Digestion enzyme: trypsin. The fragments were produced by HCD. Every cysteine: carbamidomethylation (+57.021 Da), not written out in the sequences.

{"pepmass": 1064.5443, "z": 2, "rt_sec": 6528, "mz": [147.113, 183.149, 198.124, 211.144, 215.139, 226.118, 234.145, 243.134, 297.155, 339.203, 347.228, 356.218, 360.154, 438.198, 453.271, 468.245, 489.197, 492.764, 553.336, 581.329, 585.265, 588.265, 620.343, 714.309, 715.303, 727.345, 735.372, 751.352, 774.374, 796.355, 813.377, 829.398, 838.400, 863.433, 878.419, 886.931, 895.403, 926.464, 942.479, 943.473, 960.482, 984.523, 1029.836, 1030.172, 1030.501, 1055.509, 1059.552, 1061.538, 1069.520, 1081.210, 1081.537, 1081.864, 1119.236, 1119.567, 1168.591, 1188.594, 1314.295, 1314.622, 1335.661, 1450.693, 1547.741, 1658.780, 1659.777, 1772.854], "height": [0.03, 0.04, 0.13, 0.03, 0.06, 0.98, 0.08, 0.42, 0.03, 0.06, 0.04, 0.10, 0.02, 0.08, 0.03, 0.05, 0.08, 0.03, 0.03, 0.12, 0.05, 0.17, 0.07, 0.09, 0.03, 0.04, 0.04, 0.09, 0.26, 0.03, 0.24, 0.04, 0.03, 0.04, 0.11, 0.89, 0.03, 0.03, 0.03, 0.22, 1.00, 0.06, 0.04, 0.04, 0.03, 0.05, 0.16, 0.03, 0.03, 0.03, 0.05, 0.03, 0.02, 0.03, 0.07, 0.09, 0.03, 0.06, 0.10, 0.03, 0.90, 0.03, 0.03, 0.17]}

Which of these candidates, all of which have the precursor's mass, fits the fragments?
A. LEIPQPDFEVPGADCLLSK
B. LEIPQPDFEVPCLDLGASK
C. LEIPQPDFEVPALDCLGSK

A fits best. b and y ion matches: 23 for A, 20 for B and 20 for C.

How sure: fairly high
Annotated peaks: 960.48: y9, 226.12: internal-PQ, 1547.74: y14, 886.93: y16²⁺, 243.13: b2, 774.37: y14²⁺, 943.47: y17²⁺, 588.27: internal-PDFEV, 1772.85: y16, 1059.55: y10, 198.12: internal-PQ-CO, 581.33: b5, 878.42: y16-NH3²⁺, 1335.66: y12, 356.22: b3, 714.31: internal-PQPDFE, 1188.59: y11, 234.15: y2, 489.20: internal-PDFE, 438.20: internal-PQPD, 1168.59: b10, 620.34: y5, 339.20: internal-IPQ, 215.14: a2, 468.25: internal-EIPQ, 585.27: internal-PQPDF, 735.37: y6, 347.23: y3, 863.43: y8, 183.15: internal-IP-CO, 829.40: y15-H2O²⁺, 1450.69: y13, 1659.78: y15-NH3 iso1, 942.48: y9-H2O, 838.40: y15²⁺, 453.27: b4, 1658.78: y15-NH3, 1069.52: b9, 211.14: internal-IP, 553.34: a5, 147.11: y1, 360.15: internal-PDF